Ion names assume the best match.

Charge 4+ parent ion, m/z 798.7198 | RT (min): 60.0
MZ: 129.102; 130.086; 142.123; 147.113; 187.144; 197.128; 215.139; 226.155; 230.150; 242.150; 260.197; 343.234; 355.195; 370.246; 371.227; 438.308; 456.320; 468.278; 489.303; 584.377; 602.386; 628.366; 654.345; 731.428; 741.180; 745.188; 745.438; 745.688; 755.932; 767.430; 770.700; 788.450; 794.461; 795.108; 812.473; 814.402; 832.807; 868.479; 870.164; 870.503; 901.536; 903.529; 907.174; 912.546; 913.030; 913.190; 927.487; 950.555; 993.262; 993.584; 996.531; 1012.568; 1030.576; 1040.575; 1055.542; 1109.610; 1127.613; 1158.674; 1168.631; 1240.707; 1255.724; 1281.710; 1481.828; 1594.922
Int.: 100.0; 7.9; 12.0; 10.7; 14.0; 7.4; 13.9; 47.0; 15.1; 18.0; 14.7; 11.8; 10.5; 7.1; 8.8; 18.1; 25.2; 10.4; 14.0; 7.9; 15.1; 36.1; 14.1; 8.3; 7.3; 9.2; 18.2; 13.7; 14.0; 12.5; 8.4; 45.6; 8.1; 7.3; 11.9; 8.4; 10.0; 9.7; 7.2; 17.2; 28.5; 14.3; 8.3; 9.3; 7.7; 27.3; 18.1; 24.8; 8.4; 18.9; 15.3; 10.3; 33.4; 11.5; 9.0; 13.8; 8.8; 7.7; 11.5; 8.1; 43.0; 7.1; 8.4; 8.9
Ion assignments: 129.102 y1-H2O; 226.155 int. PK; 788.450 y7; 1255.724 y11; 628.366 y11^2; 1030.576 y9; 901.536 y8; 456.320 b4; 950.555 y25^3; 745.438 y26^4+i; 438.308 b4-H2O; 242.150 int. LQ; 870.503 y23^3+i; 230.150 int. TK; 602.386 y5; 260.197 y2; 903.529 b16-H2O^2; 654.345 int. PKEIGE; 489.303 y4; 755.932 b13^2; 187.144 a2; 215.139 b2; 745.688 y26^4+2i; 812.473 b14^2; 343.234 b3; 147.113 y1; 355.195 int. PKE; 468.278 int. LPKE; 1012.568 y9-H2O; 745.188 y26^4; 371.227 y3-NH3; 731.428 y6; 794.461 precursor-NH3^4; 130.086 y1-NH3; 584.377 b5; 1158.674 y10; 197.128 b2-H2O; 870.164 y23^3; 370.246 y3-H2O
Plausible peptides: {"LTKLQILSLRDNDLISLPKEIGELTQLK": 0.99}
Modified residues: none; Precursor mass error: -1.2 ppm; Share of listed intensity explained: 73%; Species: Homo sapiens; Observed mass: 3190.850 Da; Order not shown by the fragments: L1-T2, I6-D13, I15-L17, T25-Q26

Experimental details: The biological material was derived from Homo sapiens. Peptides were produced with trypsin as the protease. The experiment used HCD for fragmentation.